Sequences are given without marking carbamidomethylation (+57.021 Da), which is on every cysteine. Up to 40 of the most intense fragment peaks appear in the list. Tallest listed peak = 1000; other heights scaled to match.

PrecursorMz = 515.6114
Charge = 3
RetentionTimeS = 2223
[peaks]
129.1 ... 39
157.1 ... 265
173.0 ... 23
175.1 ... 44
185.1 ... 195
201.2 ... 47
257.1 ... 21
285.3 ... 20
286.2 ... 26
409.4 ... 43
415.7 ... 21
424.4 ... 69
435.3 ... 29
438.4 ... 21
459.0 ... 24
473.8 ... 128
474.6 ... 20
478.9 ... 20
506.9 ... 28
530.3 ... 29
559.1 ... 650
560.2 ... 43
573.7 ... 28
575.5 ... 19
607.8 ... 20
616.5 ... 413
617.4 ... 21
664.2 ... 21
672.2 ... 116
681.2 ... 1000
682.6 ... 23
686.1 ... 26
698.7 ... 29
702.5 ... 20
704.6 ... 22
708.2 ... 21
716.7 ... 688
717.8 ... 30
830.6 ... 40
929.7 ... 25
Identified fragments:
- 681.2: y11++
- 716.7: y12++
- 559.1: y9++
- 616.5: y10++
- 157.1: y1-H2O or a2
- 185.1: b2
- 473.8: y7++
- 672.2: y11-H2O++ or y11-NH3++
- 424.4: y6++
- 175.1: y1
- 530.3: y8++
- 435.3: y3
- 686.1: b12++
- 286.2: a3
Putative peptide: LAEDGLVQQRPYR (very strong)
PTMs: none
Molecular formula: C67H109N21O21
Precursor error: +1.1 ppm
Cleavages seen: 9 of 12
From protein: Transcriptional regulator MntR (mntR, A0A1P8QQV4)
Position in protein: 91-103
Observed mass: 1543.812 Da
Order taken from the database: Q8-R10, P11-Y12

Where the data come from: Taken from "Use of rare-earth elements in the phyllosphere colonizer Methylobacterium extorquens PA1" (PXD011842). Derived from Methylorubrum extorquens PA1. Experimental condition: strain: PA1; material: bacterial cells. Cleaved with trypsin. Which instrument and fragmentation? Orbitrap Fusion and HCD. Fragment tolerance: 0.5 m/z.